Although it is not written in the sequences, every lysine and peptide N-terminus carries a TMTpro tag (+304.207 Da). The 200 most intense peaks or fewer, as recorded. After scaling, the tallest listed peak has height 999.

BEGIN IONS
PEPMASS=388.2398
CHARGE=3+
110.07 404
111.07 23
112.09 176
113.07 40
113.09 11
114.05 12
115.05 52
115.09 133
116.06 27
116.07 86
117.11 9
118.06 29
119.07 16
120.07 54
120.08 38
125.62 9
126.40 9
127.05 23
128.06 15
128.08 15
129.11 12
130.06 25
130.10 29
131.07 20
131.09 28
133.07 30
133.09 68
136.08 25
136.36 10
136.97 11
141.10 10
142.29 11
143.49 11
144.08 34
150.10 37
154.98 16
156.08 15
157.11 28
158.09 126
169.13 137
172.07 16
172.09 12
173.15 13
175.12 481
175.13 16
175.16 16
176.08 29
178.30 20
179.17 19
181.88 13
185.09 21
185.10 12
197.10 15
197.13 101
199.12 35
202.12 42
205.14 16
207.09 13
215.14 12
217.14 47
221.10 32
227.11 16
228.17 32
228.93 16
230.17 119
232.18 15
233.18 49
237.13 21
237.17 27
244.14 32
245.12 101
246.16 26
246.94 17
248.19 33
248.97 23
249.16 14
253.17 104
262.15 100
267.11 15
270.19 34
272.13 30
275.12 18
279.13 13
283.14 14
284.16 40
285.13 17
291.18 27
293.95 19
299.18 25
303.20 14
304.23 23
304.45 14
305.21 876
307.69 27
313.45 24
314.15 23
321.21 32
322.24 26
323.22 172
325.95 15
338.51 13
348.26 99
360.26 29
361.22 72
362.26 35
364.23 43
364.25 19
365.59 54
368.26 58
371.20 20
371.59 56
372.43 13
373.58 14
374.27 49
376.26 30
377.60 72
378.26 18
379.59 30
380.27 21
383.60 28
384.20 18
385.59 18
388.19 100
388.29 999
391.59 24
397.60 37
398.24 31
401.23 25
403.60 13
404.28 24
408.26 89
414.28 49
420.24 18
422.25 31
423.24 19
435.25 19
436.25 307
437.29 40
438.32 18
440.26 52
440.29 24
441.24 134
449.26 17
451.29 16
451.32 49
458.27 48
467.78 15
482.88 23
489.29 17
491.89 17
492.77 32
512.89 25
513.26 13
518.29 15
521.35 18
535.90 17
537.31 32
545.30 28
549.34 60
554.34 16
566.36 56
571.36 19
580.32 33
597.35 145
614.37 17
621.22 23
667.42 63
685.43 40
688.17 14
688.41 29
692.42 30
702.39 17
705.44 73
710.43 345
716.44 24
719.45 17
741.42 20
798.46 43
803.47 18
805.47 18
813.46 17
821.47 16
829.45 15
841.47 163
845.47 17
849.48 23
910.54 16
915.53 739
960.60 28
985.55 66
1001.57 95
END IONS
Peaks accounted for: 175.12 y1, 262.15 y2, 361.22 y3, 458.27 y4, 614.37 y5, 307.69 y5^2, 364.23 y6^2, 436.25 b1, 549.34 b2, 705.44 b3, 451.29 b5^2, 157.11 y1-H2O, 158.09 y1-NH3, 244.14 y2-H2O, 245.12 y2-NH3, 440.26 y4-H2O, 441.24 y4-NH3, 597.35 y5-NH3, 299.18 y5-NH3^2, 710.43 y6-NH3, 688.41 b3-NH3, 408.26 a1, 521.35 a2, 284.16 int(PVS), 112.09 R-NH3 immonium, 129.11 R immonium, 305.21 cleaved tag, 113.09 R-NH3 immonium iso1
Hits:
#1 MLRPVSR: 99%
PTMs: only the fixed ones
Monoisotopic mass: 1161.6977 Da
Precursor mass error: -0.1 ppm
Intensity explained: 33%
Bond coverage: 6 of 6
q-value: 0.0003
Protein: F-actin-uncapping protein LRRC16A (Carmil1, Q6EDY6)
Residues: 932-938
Taxon: Mus musculus
Order taken from the database: none

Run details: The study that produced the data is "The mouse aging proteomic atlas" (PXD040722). Sample from Mus musculus. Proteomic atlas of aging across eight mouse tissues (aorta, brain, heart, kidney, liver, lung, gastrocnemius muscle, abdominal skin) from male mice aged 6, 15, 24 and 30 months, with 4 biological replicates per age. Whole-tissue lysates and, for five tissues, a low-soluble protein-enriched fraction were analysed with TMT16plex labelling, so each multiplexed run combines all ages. Sample details: strain: C57BL/6J; genotype: wild type; mixed in run: ages 6, 15, 24 and 30 months. The proteins underwent trypsin digestion. The mass spectrometer used for acquisition was Orbitrap Fusion Lumos.